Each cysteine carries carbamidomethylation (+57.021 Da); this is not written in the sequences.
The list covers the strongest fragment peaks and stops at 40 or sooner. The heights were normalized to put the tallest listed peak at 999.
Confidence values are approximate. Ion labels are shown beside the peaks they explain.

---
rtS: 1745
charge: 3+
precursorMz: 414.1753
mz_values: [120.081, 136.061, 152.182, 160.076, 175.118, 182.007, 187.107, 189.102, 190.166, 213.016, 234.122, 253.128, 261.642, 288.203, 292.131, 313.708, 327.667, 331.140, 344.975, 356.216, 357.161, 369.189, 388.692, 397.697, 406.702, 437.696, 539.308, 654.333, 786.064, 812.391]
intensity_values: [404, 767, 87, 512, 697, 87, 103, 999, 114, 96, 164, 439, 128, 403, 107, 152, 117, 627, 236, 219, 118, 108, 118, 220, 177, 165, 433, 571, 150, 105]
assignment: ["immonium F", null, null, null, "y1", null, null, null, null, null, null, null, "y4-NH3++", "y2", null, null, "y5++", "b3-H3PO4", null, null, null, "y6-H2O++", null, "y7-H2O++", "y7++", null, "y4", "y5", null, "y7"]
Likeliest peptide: S[Phospho]FNGTDNHIR (highly likely, 95%)
Formula: C48H74N17O20P
Calculated monoisotopic mass: 1239.5034 Da
Mass error: +0.6 ppm
Cleavages seen: 5 of 9
Protein match: Protein FAM83B (FAM83B, Q5T0W9)
Position in protein: 466-475
Protein's organism: Homo sapiens

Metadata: The analysed material came from Homo sapiens. Recorded for this sample: material: cancer cell line. Protease: trypsin. Spectrometer: Q Exactive Plus.